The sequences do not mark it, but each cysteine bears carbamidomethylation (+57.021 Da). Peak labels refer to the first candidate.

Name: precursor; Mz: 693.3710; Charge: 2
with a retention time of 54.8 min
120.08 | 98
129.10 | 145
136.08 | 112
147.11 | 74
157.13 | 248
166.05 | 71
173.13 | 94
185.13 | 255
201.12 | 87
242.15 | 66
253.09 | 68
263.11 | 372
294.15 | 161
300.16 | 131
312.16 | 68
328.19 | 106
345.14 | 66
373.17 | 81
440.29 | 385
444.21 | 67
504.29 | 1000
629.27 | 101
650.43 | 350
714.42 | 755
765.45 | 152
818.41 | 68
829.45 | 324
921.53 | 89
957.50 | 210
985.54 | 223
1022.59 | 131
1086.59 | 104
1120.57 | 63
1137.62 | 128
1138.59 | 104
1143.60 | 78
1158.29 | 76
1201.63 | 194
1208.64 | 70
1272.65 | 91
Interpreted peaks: 147.11 (y1 +K) | 294.15 (y2 +M[Oxidation]) | 504.29 (y4 +PL) | 714.42 (y6 +PL) | 829.45 (y7 +D) | 985.54 (y9 +GV) | 1086.59 (y10 +T) | 1201.63 (y11 +D) | 1272.65 (y12 +A) | 185.13 (b2 +IA) | 300.16 (b3 +D) | 129.10 (y1-H2O) | 440.29 (y4-CH4SO) | 650.43 (y6-CH4SO) | 765.45 (y7-CH4SO) | 1022.59 (y10-CH4SO) | 1137.62 (y11-CH4SO) | 157.13 (a2) | 312.16 (VDP internal) | 345.14 (ADTG internal)
Putative peptide: IADTGVDPLPLM[Oxidation]K
Estimated confidence: 0.99
Other candidates: n/a
Molecular formula: C61H104N14O20S; Calculated monoisotopic mass: 1384.7272 Da; Precursor error: +0.2 ppm; Matched intensity: 71%; Bonds covered: 9 of 12; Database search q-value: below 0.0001; Residues whose order the peaks leave open: G5-V6, P8-L9, P10-L11

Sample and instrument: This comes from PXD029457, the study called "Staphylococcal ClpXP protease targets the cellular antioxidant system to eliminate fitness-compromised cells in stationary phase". The origin of the sample is Staphylococcus aureus. Digest: trypsin. Mass spectrometer: Orbitrap Fusion Lumos.